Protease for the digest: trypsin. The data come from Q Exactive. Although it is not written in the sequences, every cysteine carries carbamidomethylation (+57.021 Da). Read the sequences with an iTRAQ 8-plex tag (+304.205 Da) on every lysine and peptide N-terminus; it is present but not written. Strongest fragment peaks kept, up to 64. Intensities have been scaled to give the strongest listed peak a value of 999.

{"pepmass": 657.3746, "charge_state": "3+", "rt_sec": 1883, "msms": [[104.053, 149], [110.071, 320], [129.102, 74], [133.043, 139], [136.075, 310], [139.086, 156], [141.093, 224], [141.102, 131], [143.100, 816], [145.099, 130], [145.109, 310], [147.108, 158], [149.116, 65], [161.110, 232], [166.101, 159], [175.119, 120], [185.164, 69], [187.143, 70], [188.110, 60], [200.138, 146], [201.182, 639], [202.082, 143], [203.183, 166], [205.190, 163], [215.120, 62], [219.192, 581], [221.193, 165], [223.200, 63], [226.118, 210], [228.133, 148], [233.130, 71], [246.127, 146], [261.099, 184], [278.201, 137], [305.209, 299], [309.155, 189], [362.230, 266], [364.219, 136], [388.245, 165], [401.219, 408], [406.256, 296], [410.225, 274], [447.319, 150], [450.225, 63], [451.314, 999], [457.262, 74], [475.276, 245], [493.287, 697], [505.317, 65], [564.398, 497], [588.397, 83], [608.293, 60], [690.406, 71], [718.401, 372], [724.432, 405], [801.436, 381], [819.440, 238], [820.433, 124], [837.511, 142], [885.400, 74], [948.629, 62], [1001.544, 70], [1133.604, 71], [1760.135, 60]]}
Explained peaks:
y1 +K 451.314
y2 +L 564.398
y3 +C 724.432
y4 +L 837.511
b1 +T 406.256
b2 +S 493.287
b4 +PQ 718.401
b5 +T 819.440
b8 +LSN 1133.604
b2-H2O 475.276
b5-H2O 801.436
b7-H2O 1001.544
a4 690.406
imm. C(cam) 133.043
cleaved tag 305.209
Proposed peptides:
* TSPQTLSNLCLK, high
Formula: C71[13C]14H148N22[15N]2O26S
Theoretical neutral mass: 1969.1128 Da